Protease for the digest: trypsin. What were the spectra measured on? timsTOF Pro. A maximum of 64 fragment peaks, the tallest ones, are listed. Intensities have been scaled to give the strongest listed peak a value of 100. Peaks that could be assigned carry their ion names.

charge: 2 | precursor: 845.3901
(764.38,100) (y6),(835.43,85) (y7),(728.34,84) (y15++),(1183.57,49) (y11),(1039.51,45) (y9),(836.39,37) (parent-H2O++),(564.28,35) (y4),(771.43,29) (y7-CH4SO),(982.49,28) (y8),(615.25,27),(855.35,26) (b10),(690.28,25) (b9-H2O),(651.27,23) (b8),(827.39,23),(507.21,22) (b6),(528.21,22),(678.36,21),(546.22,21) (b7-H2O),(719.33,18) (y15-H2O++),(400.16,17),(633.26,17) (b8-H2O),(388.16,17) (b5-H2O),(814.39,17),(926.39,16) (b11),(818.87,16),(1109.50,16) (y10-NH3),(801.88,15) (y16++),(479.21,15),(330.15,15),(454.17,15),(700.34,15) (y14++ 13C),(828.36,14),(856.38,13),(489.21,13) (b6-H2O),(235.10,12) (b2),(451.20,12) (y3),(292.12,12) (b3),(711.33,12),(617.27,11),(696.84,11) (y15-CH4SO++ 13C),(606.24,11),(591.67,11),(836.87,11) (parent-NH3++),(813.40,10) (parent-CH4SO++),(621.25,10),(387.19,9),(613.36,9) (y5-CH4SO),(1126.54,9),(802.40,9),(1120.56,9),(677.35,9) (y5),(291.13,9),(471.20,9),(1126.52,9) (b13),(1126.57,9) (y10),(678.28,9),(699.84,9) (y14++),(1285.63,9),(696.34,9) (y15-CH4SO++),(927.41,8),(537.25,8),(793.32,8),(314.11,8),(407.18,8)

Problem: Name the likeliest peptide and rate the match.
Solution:
- SFGGGTGSGFASLLM(ox)ER (99%)

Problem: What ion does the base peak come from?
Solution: The ion at m/z 764.38 is y6, corresponding to the last 6 residues (SLLMER), charge 1+.

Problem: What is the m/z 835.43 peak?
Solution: The ion y7 gives the peak at m/z 835.43; it corresponds to the last 7 residues (ASLLMER), charge 1+.

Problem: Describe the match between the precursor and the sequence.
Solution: The deviation from the calculated m/z of 845.3987 is -10.2 ppm.